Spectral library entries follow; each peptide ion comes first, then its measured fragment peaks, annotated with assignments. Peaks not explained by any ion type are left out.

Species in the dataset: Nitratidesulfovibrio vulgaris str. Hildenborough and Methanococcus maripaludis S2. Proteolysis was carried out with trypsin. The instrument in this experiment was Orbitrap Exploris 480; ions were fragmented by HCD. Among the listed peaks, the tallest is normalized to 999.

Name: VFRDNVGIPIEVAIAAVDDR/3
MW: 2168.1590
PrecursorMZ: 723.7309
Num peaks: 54
102.055 22 immonium E
120.081 40 immonium F
143.118 24 GI-28 internal
157.134 36 AI-28 internal
171.113 28 GI internal
175.120 98 y1
183.150 216 IP-28 internal
185.129 27 AI internal
201.123 24 EV-28 internal
211.145 165 IP internal
229.119 21 EV internal
256.167 16 AIA internal
290.147 201 y2
300.156 22 EVA internal
340.188 376 PIE internal
388.147 14 y3-17
394.707 16 b7^2
405.172 73 y3
413.242 10 IEVA internal
439.256 116 PIEV internal
442.739 21 b8-17^2
451.251 33 b8^2
487.212 12 y4-17
499.775 73 b9^2
504.242 123 y4
510.293 98 PIEVA internal
556.318 36 b10^2
575.279 365 y5
620.838 132 b11^2
623.380 15 PIEVAI internal
632.320 20 b5
634.850 72 y12^2
646.317 552 y6
670.372 56 b12^2
705.892 51 b13^2
731.385 41 b6
759.402 413 y7
771.378 12 b7-17
788.407 241 b7
830.439 438 y8
873.496 291 a8
883.487 10 b8-18
901.492 999 b8
929.508 192 y9
998.550 13 b9
1040.541 23 y10-18
1058.548 238 y10
1111.633 58 b10
1171.631 63 y11
1212.671 16 a11
1240.668 168 b11
1268.685 128 y12
1339.743 19 b12
1410.783 55 b13
Estimated probability: 99%